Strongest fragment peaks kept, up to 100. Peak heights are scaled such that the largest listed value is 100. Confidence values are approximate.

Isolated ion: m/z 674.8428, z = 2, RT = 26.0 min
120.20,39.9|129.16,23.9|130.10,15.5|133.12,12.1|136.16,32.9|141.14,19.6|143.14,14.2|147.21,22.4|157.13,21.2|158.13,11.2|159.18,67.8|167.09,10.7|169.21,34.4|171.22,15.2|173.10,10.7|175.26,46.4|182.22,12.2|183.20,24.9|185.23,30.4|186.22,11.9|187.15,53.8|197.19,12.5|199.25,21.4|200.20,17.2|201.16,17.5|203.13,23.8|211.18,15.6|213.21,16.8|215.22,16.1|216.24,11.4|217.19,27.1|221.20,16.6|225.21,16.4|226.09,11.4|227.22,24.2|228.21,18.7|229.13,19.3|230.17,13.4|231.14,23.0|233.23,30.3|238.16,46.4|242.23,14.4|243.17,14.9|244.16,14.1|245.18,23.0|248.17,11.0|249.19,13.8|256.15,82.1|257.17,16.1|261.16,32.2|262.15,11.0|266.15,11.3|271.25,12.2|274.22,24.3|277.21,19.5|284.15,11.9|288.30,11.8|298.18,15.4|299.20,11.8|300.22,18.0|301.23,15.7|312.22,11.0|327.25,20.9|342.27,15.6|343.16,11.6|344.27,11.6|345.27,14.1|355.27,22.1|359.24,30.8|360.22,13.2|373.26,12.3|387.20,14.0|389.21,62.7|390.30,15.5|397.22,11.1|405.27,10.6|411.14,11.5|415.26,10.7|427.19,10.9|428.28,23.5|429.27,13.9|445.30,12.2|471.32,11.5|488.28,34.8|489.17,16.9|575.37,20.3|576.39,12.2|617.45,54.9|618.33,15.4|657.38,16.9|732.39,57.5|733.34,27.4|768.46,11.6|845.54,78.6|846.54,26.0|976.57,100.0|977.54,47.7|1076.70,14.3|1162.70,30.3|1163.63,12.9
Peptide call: VSSVMIDEEAIR 0.99
Modified residues: none
Backbone bonds with an ion: 9 of 11
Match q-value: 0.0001
Taxon: Apis mellifera
Interpreted peaks:
- a2, 159.18
- b2-H2O, 169.21
- y1, 175.26
- b2, 187.15
- b3-H2O, 256.15
- y2-NH3, 271.25
- b3, 274.22
- y2, 288.30
- y3-NH3, 342.27
- a4, 345.27
- b4-H2O, 355.27
- y3, 359.24
- b4, 373.26
- y4-NH3, 471.32
- y4, 488.28
- y5 or b6, 617.45
- y6, 732.39
- y6+i, 733.34
- y7, 845.54
- y7+i, 846.54
- y8, 976.57
- y8+i, 977.54
- y10, 1162.70
- y10+i, 1163.63

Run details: This sample is of Apis mellifera origin. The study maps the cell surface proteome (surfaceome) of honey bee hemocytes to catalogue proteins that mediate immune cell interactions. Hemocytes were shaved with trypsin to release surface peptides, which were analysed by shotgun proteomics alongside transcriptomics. The sample: material: hemocytes; extract: cell-surface tryptic shaving peptides. The protein sample was treated with trypsin for digestion. Fragmentation by HCD; spectra measured on Orbitrap Exploris 240. Fragments were measured at unit resolution, so match them within 0.5 m/z.